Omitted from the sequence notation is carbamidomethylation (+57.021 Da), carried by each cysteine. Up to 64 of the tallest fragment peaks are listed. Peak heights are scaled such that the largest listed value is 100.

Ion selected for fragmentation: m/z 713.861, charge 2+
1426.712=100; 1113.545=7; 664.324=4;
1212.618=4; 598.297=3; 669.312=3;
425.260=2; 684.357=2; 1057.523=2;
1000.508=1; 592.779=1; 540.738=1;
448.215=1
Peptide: VDVGGDK(lac)CVHLR
Certainty: very low, 35%
Alternatives: something unlisted [medium, 65%]
Measured neutral mass: 1425.707 Da
Marked peaks: y3 +HLR at 425.260, y5 +CV at 684.357, y9 at 1113.545, y10 +V at 1212.618, y11 2+ +D at 664.324, y10-NH3 2+ at 598.297, precursor at 1426.712

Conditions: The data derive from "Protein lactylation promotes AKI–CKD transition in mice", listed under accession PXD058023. Sample species: Mus musculus. Experimental condition: material: kidney. The digestion used trypsin. Which instrument? timsTOF Pro. These are deconvoluted peaks, so an ion of higher charge, the precursor included, can appear at its 1+ m/z.